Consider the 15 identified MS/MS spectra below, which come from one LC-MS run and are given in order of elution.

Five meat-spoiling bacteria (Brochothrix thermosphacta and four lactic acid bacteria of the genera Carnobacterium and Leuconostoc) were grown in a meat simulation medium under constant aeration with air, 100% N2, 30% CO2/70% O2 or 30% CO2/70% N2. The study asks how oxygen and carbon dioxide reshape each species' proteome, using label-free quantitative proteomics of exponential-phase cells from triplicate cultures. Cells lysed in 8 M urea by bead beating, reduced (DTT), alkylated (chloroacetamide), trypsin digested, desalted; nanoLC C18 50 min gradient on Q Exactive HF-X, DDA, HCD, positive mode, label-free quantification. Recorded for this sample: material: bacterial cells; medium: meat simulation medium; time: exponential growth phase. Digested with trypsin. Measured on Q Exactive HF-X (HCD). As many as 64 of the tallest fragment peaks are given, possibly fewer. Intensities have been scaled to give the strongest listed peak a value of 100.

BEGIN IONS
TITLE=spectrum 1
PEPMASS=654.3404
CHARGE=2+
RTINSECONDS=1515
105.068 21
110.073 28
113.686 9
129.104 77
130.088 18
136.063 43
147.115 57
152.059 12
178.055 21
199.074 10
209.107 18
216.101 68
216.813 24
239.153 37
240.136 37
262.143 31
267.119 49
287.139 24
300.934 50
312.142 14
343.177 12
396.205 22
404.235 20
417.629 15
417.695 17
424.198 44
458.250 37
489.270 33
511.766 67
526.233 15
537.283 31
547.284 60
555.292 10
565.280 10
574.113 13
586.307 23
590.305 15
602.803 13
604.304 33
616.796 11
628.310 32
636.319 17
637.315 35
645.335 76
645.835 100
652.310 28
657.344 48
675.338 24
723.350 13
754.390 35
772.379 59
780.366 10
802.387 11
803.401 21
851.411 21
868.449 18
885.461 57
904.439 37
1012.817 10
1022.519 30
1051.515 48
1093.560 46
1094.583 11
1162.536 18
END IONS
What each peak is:
147.115	y1+
262.143	y2+
489.270	y5+
604.304	y6+
675.338	y7+
803.401	y8+
904.439	y9+
1051.515	y10+
590.305	y11++
404.235	b3+
129.104	y1-H2O+
130.088	y1-NH3+
239.153	b2-H2O+
240.136	b2-NH3+
802.387	b7-NH3+
645.335	p-H2O++
645.835	p-NH3++
Suggested sequence: QKFTQADGAVDK 0.99
Mass error: +11.1 ppm | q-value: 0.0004

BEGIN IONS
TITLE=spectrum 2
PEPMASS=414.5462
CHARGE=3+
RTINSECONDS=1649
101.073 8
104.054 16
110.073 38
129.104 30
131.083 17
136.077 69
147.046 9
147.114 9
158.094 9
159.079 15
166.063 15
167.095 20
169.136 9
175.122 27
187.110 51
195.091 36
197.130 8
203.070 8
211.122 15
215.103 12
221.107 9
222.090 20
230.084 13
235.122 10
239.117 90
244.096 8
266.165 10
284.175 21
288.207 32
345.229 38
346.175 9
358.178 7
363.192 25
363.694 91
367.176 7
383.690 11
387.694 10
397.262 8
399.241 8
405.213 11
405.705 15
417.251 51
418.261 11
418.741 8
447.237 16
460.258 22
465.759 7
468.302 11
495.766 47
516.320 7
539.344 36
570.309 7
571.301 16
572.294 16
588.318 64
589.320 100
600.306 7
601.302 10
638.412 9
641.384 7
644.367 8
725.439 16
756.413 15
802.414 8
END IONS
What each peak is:
147.114	y1+
284.175	y2+
397.262	y3+
468.302	y4+
539.344	y5+
638.412	y6+
725.439	y7+
159.079	b2+
129.104	y1-H2O+
266.165	y2-H2O+
418.741	y8-NH3++
131.083	a2+
101.073	imm Q
110.073	imm H
Suggested sequence: ASDDQSVAALHK 0.90
Mass error: +9.6 ppm | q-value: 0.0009

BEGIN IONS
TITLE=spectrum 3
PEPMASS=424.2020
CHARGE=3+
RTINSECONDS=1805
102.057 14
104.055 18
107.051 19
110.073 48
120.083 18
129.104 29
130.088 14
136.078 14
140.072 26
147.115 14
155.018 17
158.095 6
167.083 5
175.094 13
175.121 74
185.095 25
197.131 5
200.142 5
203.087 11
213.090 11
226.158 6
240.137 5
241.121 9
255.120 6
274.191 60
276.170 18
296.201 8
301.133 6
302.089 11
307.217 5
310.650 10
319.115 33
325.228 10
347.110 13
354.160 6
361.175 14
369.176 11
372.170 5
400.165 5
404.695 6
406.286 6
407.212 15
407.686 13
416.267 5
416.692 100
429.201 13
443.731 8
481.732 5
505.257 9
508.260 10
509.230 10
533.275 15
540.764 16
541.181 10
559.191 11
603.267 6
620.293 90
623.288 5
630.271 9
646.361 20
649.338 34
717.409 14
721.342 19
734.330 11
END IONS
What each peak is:
175.121	y1+
276.170	y2+
407.212	y3+
508.260	y4+
623.288	y5+
158.095	y1-NH3+
102.057	a1+
104.055	imm M
120.083	imm F
Suggested sequence: ENEKFDTMTR 0.98
Mass error: +14.3 ppm | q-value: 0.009

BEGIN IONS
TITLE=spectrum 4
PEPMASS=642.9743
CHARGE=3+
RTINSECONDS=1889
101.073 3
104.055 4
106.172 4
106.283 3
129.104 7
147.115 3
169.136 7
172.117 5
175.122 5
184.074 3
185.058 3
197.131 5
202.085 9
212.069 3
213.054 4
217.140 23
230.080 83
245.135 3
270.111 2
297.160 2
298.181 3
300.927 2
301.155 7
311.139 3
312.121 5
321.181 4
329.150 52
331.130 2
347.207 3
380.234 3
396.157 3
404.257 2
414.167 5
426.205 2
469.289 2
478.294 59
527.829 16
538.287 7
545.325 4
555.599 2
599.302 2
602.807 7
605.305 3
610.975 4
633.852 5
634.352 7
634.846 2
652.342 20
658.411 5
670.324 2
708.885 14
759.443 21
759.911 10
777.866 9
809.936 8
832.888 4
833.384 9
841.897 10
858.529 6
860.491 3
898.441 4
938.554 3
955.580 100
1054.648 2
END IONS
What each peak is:
147.115	y1+
321.181	y3+
670.324	y12++
777.866	y14++
841.897	y15++
898.441	y16++
245.135	b2+
129.104	y1-H2O+
832.888	y15-H2O++
833.384	y15-NH3++
217.140	a2+
101.073	imm Q
104.055	imm M
Suggested sequence: MIQSQSSNKEDNLMSSK 0.90
Mass error: +9.7 ppm | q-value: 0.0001

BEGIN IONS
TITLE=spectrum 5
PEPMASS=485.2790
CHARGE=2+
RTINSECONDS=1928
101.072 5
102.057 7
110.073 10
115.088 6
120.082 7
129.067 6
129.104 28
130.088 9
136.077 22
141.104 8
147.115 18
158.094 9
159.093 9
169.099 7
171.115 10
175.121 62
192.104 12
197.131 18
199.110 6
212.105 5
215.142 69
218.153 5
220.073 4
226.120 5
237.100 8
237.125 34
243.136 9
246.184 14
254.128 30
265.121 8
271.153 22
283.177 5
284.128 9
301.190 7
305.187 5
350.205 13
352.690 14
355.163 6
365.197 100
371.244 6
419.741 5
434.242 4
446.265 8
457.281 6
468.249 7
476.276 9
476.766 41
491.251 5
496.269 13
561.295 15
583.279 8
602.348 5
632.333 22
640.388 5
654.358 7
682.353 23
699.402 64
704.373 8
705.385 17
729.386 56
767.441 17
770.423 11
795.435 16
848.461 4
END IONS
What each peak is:
175.121	y1+
602.348	y4+
699.402	y5+
350.205	y5++
271.153	b2+
496.269	b4+
682.353	b5+
795.435	b6+
158.094	y1-NH3+
419.741	y6-NH3++
254.128	b2-NH3+
654.358	a5+
767.441	a6+
476.276	p-H2O++
476.766	p-NH3++
101.072	imm Q
159.093	imm W
Suggested sequence: NRPQWIR 0.99
Mass error: +13.4 ppm | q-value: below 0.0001

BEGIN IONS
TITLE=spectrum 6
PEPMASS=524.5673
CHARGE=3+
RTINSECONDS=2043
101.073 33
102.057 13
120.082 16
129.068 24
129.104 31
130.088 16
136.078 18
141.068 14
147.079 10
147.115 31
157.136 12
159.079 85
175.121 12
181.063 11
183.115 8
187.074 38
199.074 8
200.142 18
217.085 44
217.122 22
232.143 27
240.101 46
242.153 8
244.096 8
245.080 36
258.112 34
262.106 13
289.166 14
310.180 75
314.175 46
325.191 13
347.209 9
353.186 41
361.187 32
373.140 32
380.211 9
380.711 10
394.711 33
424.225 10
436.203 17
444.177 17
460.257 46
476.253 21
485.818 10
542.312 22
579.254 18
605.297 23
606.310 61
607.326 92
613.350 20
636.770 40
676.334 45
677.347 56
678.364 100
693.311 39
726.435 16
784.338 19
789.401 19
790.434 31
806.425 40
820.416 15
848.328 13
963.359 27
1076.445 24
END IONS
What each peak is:
147.115	y1+
310.180	y2+
579.254	y9++
636.770	y10++
693.311	y11++
187.074	b2+
129.104	y1-H2O+
130.088	y1-NH3+
147.079	y2-NH3++
159.079	a2+
101.073	imm Q
136.078	imm Y
Suggested sequence: DALDQSDRDMDYK 0.90
Mass error: +14.7 ppm | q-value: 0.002
Likely interfering peptide: EQLAGLM(ox)GGR [z=2] - y1+ 175.121, y2+ 232.143, b2+ 258.112, y3+ 289.166, y4+ 436.203, y6+ 606.310, y7+ 677.347, y8+ 790.434

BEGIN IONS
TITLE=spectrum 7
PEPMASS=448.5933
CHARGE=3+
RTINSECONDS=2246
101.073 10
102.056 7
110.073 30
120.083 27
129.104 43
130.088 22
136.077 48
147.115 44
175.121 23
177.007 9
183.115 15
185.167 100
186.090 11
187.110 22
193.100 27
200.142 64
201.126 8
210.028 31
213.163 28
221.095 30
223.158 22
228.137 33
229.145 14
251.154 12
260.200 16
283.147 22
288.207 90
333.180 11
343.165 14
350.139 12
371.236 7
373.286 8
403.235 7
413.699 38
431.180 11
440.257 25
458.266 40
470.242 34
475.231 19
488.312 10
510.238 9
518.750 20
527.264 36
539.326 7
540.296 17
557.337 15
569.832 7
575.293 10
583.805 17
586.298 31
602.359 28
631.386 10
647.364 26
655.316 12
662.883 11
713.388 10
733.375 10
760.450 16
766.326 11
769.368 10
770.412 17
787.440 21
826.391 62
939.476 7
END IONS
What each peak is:
147.115	y1+
260.200	y2+
373.286	y3+
488.312	y4+
602.359	y5+
787.440	y7+
371.236	b3+
458.266	b4+
557.337	b5+
129.104	y1-H2O+
130.088	y1-NH3+
713.388	y6-NH3+
770.412	y7-NH3+
440.257	b4-H2O+
539.326	b5-H2O+
101.073	imm Q
102.056	imm E
Suggested sequence: KLESVGQNDLIK 0.99
Mass error: +9.2 ppm | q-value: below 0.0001

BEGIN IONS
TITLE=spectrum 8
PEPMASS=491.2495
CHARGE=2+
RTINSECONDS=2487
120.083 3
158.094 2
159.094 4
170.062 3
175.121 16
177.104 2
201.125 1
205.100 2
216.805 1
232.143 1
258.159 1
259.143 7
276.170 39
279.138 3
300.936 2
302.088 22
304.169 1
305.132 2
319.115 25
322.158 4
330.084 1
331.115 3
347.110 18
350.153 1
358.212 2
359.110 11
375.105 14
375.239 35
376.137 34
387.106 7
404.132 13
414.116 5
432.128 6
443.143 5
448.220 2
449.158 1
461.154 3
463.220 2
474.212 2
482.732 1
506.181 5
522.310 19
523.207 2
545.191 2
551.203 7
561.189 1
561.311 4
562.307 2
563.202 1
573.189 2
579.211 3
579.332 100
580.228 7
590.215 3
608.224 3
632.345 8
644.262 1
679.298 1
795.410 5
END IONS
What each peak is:
175.121	y1+
304.169	y2+
448.220	y4+
561.311	y5+
632.345	y6+
795.410	y7+
350.153	b2+
158.094	y1-NH3+
322.158	a2+
482.732	p-NH3++
159.094	imm W
Suggested sequence: WYALSGER 0.90
Mass error: +13.1 ppm | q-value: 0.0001

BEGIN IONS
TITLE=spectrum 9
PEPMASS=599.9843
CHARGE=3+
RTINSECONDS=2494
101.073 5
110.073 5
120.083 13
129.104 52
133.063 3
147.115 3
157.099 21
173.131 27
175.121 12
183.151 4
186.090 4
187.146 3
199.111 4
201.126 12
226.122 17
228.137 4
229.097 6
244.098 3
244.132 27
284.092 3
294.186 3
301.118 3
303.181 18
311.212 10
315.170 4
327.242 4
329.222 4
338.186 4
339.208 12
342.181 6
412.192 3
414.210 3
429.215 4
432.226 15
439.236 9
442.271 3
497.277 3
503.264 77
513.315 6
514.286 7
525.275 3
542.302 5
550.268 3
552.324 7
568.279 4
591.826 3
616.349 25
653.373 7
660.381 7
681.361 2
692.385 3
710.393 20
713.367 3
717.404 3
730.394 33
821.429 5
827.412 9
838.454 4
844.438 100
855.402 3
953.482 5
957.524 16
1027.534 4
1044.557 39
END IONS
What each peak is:
175.121	y1+
338.186	y2+
439.236	y3+
552.324	y4+
653.373	y5+
710.393	y6+
838.454	y7+
953.482	y8+
327.242	b3+
442.271	b4+
513.315	b5+
660.381	b6+
717.404	b7+
692.385	y6-H2O+
821.429	y7-NH3+
101.073	imm Q
120.083	imm F
Suggested sequence: KVVDAFGQDQGTLTYR 0.90
Mass error: +14.1 ppm | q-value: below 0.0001

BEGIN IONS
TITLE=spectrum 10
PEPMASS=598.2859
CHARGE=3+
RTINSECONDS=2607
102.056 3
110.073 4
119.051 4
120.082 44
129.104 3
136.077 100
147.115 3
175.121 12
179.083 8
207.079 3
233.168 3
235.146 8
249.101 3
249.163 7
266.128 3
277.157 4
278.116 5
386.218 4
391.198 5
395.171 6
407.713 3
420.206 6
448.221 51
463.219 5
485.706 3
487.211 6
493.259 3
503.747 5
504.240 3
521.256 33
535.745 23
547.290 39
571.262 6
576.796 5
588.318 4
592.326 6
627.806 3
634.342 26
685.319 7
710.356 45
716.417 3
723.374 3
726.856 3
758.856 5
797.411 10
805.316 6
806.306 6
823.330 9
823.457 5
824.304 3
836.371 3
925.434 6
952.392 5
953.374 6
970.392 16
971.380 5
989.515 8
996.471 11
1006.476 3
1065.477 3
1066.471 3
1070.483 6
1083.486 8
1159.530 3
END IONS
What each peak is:
175.121	y1+
391.198	y3+
448.221	y4+
547.290	y5+
710.356	y6+
266.128	b2+
395.171	b3+
823.330	b7+
970.392	b8+
485.706	b8++
1083.486	b9+
249.101	b2-NH3+
805.316	b7-H2O+
806.306	b7-NH3+
952.392	b8-H2O+
953.374	b8-NH3+
1065.477	b9-H2O+
1066.471	b9-NH3+
249.163	internal-LY-CO
277.157	internal-LY
102.056	imm E
110.073	imm H
120.082	imm F
136.077	imm Y
Suggested sequence: QHEPDSEFLYVGSER 0.99
Mass error: +16.4 ppm | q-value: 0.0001

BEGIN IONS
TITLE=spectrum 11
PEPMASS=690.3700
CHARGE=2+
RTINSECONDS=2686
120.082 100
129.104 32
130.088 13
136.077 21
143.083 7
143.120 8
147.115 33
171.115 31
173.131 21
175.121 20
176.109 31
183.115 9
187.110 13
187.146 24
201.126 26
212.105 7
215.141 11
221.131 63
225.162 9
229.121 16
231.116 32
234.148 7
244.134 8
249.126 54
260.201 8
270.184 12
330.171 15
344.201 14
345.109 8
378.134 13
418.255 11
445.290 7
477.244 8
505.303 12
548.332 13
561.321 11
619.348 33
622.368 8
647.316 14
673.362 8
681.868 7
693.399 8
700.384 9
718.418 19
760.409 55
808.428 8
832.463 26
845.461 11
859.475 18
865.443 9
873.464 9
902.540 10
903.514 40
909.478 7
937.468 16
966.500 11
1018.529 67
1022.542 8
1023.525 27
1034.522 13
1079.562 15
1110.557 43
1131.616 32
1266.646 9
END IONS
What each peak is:
147.115	y1+
260.201	y2+
505.303	y5+
619.348	y6+
718.418	y7+
832.463	y8+
1018.529	y10+
1131.616	y11+
249.126	b2+
477.244	b4+
129.104	y1-H2O+
130.088	y1-NH3+
231.116	b2-H2O+
344.201	b3-H2O+
221.131	a2+
330.171	internal-TID
120.082	imm F
Suggested sequence: FTIDANVNSGTIK 0.99
Mass error: +11.7 ppm | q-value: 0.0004

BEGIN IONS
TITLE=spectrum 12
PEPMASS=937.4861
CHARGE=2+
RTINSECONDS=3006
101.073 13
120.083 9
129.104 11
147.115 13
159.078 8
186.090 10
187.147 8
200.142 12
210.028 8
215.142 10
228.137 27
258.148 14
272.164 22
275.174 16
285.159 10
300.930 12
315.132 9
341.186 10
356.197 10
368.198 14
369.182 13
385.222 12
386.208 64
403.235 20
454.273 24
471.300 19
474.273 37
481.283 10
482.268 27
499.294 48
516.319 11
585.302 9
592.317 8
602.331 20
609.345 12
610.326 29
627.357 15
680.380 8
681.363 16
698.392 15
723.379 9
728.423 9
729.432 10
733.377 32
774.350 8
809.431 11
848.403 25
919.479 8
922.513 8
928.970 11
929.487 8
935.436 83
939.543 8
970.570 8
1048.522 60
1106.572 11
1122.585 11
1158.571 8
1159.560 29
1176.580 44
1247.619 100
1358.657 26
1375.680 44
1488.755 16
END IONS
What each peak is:
147.115	y1+
275.174	y2+
403.235	y3+
474.273	y4+
602.331	y5+
733.377	y6+
848.403	y7+
935.436	y8+
1048.522	y9+
1176.580	y10+
1247.619	y11+
1375.680	y12+
1488.755	y13+
159.078	b2+
272.164	b3+
386.208	b4+
499.294	b5+
627.357	b6+
698.392	b7+
939.543	b9+
129.104	y1-H2O+
258.148	y2-NH3+
385.222	y3-H2O+
585.302	y5-NH3+
1158.571	y10-H2O+
1159.560	y10-NH3+
1358.657	y12-NH3+
368.198	b4-H2O+
369.182	b4-NH3+
481.283	b5-H2O+
482.268	b5-NH3+
609.345	b6-H2O+
610.326	b6-NH3+
680.380	b7-H2O+
681.363	b7-NH3+
809.431	b8-NH3+
922.513	b9-NH3+
471.300	a5+
928.970	p-NH3++
200.142	internal-LN-CO
228.137	internal-LN
285.159	internal-GLN
356.197	internal-NLQ
101.073	imm Q
Suggested sequence: TGLNLQAQLSDMQAQQK 0.99
Mass error: +11.4 ppm | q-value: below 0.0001

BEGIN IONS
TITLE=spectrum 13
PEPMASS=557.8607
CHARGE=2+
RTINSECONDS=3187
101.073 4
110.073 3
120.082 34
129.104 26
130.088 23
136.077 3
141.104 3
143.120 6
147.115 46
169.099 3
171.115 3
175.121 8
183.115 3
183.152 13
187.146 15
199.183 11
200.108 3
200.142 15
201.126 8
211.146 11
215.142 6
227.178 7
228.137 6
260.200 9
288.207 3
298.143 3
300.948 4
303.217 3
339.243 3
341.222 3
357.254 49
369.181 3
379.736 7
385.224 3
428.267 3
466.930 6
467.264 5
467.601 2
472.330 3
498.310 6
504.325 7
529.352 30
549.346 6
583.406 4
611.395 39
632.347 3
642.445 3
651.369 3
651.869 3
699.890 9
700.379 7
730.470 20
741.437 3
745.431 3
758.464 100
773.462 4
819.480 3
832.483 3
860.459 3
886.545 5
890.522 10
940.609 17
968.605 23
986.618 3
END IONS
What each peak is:
147.115	y1+
260.200	y2+
357.254	y3+
504.325	y4+
385.224	b3+
498.310	b4+
611.395	b5+
758.464	b6+
379.736	b6++
428.267	b7++
968.605	b8+
129.104	y1-H2O+
130.088	y1-NH3+
339.243	y3-H2O+
741.437	b6-NH3+
730.470	a6+
940.609	a8+
549.346	p-NH3++
183.152	internal-PL-CO
199.183	internal-LL-CO
211.146	internal-PL
227.178	internal-LL
120.082	imm F
Suggested sequence: RVELLFPLK 0.99
Mass error: +14.2 ppm | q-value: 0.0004

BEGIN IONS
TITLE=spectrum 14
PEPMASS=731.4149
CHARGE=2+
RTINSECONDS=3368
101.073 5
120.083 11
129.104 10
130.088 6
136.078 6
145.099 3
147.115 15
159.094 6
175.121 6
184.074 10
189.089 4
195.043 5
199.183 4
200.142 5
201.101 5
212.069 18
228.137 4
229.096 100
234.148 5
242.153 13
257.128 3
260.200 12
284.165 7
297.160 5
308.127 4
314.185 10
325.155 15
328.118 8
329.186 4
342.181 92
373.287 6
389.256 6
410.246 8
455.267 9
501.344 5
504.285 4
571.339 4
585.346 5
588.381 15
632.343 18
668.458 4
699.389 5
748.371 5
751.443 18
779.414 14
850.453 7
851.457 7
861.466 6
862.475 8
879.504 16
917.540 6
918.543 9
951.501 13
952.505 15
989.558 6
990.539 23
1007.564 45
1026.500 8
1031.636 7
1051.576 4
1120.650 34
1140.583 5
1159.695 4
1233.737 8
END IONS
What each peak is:
147.115	y1+
260.200	y2+
373.287	y3+
501.344	y4+
588.381	y5+
751.443	y6+
879.504	y7+
1007.564	y8+
504.285	y8++
1120.650	y9+
1233.737	y10+
229.096	b2+
342.181	b3+
455.267	b4+
129.104	y1-H2O+
130.088	y1-NH3+
862.475	y7-NH3+
989.558	y8-H2O+
990.539	y8-NH3+
212.069	b2-NH3+
325.155	b3-NH3+
201.101	a2+
314.185	a3+
200.142	internal-NL-CO
228.137	internal-NL
242.153	internal-IQ
257.128	internal-QQ
329.186	internal-SQI
101.073	imm Q
136.078	imm Y
Suggested sequence: NNLIQQYSQILK 0.99
Mass error: +11.3 ppm | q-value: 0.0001

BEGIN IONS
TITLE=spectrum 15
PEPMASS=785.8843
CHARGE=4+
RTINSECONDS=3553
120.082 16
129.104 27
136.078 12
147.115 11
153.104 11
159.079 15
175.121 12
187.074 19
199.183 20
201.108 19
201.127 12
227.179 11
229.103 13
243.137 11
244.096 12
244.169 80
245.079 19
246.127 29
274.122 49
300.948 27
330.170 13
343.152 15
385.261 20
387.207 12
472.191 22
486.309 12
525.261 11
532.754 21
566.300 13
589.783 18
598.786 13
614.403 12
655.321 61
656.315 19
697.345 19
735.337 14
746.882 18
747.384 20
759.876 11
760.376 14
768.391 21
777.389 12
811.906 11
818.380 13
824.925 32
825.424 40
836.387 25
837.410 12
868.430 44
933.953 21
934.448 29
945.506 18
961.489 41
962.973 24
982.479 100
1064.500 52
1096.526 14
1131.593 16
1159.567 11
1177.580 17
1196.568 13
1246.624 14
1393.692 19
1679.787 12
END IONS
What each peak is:
175.121	y1+
385.261	y3+
486.309	y4+
614.403	y5+
945.506	y8+
1131.593	y9+
566.300	y9++
1246.624	y10+
1393.692	y11+
697.345	y11++
746.882	y12++
868.430	y14++
933.953	y15++
982.479	y16++
655.321	y16+++
1096.526	y18++
187.074	b2+
735.337	b6+
836.387	b7+
1064.500	b9+
532.754	b9++
1177.580	b10+
760.376	b13++
818.380	b7-H2O+
1159.567	b10-H2O+
159.079	a2+
201.108	internal-PM-CO
229.103	internal-PM
244.096	internal-NE
245.079	internal-DE
246.127	internal-WS-CO
274.122	internal-WS
330.170	internal-TLD
472.191	internal-PMNE
120.082	imm F
136.078	imm Y
747.384	y12++ 13C
934.448	y15++ 13C
Suggested sequence: ADEKYQTLDLPMNEVFDWSEDKTPLR 0.99
Mass error: +8.7 ppm | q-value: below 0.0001